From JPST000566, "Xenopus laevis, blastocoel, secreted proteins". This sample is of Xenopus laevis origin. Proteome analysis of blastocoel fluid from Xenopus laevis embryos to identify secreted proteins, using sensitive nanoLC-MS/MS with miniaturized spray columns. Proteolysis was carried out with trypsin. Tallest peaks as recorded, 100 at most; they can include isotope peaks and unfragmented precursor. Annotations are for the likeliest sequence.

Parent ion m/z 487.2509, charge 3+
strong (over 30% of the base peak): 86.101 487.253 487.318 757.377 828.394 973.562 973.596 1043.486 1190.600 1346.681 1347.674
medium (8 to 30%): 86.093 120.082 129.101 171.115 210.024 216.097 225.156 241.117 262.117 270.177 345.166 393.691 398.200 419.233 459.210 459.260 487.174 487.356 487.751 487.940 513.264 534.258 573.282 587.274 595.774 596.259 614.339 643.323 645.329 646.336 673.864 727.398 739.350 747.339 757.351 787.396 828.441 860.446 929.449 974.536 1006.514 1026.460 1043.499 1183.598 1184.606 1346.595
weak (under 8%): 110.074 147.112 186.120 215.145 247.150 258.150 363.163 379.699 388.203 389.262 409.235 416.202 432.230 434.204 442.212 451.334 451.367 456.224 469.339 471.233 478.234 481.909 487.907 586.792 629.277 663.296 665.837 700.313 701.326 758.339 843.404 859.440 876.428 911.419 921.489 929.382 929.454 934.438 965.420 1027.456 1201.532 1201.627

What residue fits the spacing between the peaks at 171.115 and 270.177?
The interval measures 99.062 and matches valine (V), residue mass 99.068.

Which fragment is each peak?
86.093 a1 | 110.074 immonium H | 120.082 immonium F | 129.101 y1-H2O | 147.112 y1 | 171.115 b2 | 216.097 NT internal | 258.150 y2-NH3 | 262.117 FN internal | 270.177 b3 | 363.163 FNT internal | 419.233 y4 | 434.204 FNTA internal | 456.224 y10-H2O(2+) | 487.253 p(3+) | 513.264 b5-H2O | 586.792 y12-H2O(2+) | 587.274 y12-NH3(2+) | 595.774 y12(2+) | 614.339 b6-H2O | 643.323 y6 | 645.329 y13(2+) | 700.313 y7 | 739.350 y8-H2O | 757.351 y8 | 828.394 y9 | 911.419 y10-H2O | 929.449 y10 | 1026.460 y11-NH3 | 1027.456 y11-NH3 13C | 1043.486 y11 | 1190.600 y12 | 1346.681 y14 | 1347.674 y14 13C

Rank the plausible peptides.
IGVFNTAGGSHSGQK
Est. probability: 0.99

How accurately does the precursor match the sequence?
Referenced to the computed m/z of 487.2478, the error is +6.4 ppm.

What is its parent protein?
Ras-related protein Rab-23 (rab23.S, Q6DJJ0), residues 191 to 205.